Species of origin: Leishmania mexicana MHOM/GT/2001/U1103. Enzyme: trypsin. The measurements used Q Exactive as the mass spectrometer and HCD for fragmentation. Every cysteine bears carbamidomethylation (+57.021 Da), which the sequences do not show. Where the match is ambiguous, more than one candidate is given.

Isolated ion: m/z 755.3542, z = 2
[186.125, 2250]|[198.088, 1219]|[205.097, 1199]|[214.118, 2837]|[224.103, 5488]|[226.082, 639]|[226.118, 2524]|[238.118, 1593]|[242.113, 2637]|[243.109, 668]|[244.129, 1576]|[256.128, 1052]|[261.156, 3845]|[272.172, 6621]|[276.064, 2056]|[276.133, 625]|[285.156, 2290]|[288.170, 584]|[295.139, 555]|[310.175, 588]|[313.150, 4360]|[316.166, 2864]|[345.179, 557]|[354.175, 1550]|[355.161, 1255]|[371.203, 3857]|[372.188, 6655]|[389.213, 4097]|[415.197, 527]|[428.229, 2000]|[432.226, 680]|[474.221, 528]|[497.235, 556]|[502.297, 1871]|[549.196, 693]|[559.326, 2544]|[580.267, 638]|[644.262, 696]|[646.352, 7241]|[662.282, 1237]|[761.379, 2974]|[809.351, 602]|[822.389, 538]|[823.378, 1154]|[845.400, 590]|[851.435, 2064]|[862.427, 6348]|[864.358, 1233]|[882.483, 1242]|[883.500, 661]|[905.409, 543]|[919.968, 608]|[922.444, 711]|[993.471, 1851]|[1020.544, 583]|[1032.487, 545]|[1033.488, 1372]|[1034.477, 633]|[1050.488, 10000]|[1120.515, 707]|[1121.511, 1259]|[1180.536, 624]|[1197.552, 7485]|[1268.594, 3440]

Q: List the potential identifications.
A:
- GSPAFGMTDSGIQNK 0.99

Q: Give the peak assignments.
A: 1050.488 y10, 1197.552 y11, 646.352 y6, 372.188 y3-NH3, 862.427 y8, 224.103 b3-H2O, 313.150 b4, 389.213 y3, 371.203 y3-H2O, 261.156 y2, 1268.594 y12, 761.379 y7, 316.166 int(PAF), 214.118 a3, 242.113 b3, 559.326 y5, 285.156 a4, 502.297 y4, 993.471 y9, 238.118 int(SPA-H2O), 244.129 y2-NH3, 1121.511 b12, 864.358 b9, 205.097 int(FG), 256.128 int(SPA), 243.109 int(QN), 276.133 int(AFG), 1180.536 y11-NH3, 845.400 y8-NH3, 497.235 y9²⁺, 295.139 b4-H2O, 1032.487 y10-H2O

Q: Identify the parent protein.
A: RNA helicase (LMXM_36_2130, E9ASZ0), residues 538 to 552.